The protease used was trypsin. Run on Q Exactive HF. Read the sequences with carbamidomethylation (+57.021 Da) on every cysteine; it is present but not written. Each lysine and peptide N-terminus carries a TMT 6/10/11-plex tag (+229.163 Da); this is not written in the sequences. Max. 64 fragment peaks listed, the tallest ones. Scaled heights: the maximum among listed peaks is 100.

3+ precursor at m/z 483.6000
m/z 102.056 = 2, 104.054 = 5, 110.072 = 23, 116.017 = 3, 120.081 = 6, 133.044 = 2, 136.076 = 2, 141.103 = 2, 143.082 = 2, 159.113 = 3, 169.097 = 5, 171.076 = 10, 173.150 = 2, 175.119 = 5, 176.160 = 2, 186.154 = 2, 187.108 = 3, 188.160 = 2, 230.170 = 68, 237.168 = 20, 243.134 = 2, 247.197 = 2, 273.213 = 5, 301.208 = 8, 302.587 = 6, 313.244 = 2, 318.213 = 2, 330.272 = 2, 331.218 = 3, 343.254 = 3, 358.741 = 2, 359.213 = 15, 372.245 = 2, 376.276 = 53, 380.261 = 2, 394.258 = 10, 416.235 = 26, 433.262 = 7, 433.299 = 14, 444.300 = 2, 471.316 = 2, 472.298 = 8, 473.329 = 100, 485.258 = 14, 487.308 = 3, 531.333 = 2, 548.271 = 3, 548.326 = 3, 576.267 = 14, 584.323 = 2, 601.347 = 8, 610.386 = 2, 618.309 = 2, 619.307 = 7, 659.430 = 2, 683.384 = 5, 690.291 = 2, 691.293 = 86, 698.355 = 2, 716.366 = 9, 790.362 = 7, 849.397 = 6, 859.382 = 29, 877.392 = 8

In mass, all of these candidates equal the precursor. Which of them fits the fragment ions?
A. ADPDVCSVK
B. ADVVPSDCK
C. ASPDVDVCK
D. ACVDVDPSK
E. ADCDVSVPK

E; ADCDVSVPK.

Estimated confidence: 99%
Peaks accounted for:
y2 473.329
b4 691.293
whole tag 230.170
y1 376.276
b6-H2O 859.382
b2 416.235
y2^2 237.168
b3 576.267
b6 877.392
b1 301.208
b5 790.362
a6 849.397
a1 273.213
internal VS-H2O 169.097
a3 548.271
internal VS 187.108
internal VS-CO 159.113
imm C(cam) 133.044
y4 659.430